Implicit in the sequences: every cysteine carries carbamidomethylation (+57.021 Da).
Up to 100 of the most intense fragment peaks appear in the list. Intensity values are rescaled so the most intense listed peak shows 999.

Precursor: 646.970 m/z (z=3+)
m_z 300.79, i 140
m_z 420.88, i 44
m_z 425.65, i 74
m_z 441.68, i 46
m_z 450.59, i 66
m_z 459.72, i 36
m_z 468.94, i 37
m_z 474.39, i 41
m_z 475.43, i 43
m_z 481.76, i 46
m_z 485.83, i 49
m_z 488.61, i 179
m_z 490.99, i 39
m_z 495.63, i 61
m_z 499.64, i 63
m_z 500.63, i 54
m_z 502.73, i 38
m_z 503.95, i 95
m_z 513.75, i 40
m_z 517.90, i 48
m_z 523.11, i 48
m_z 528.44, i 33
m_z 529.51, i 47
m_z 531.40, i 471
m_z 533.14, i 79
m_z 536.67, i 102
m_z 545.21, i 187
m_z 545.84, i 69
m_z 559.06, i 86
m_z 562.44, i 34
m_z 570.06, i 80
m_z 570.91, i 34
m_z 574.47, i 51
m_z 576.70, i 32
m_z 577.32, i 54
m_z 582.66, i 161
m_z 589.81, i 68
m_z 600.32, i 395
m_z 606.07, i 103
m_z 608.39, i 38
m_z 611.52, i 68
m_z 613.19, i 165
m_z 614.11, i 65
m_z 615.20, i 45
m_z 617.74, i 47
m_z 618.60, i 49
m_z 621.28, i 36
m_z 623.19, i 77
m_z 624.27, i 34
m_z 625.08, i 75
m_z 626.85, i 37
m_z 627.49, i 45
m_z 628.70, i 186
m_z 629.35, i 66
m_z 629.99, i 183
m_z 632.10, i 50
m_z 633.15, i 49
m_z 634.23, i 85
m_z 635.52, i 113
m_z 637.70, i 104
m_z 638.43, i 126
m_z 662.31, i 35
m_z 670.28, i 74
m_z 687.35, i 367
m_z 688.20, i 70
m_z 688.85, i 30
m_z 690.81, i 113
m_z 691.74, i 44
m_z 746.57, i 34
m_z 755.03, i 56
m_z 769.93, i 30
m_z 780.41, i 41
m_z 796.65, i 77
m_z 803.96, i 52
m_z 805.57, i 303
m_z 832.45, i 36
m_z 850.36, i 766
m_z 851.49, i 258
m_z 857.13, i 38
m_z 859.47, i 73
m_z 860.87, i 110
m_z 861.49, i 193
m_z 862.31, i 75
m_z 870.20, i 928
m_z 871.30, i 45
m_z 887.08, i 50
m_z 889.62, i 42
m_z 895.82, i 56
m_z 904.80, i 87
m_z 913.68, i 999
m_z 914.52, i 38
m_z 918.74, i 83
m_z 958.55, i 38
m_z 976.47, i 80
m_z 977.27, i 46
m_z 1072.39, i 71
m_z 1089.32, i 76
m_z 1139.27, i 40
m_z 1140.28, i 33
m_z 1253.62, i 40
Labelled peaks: 300.79 [y6++] | 536.67 [b9-NH3++ or b9-H2O++] | 545.21 [b9++] | 559.06 [b5+] | 600.32 [y6+] | 687.35 [y7+] | 688.20 [y7+ isotope] | 690.81 [y12++] | 805.57 [y14++] | 850.36 [y8+] | 851.49 [y8+ isotope] | 860.87 [y15-H2O++] | 870.20 [y15++] | 913.68 [y16++] | 1089.32 [b9+]
Peptide call: ISENDDRCVYSPAVEGK (confident, 99%)
Mods: only the fixed ones
Molecular formula: C80H127N23O31S
Calculated mass: 1937.8789 Da
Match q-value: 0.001
From protein: methionine--tRNA ligase (Tb10.70.6470, Q38C91)
Neutral mass: 1937.888 Da
Order not fixed by the main ion series: N4-D5, D6-V9, P12-K17

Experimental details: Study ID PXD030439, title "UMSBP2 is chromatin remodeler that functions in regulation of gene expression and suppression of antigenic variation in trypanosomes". The sample analysed here came from Trypanosoma brucei. Digestion enzyme: trypsin. Spectra were acquired by CID fragmentation; the instrument was LTQ Orbitrap. Expect fragment mass errors of up to 0.5 m/z.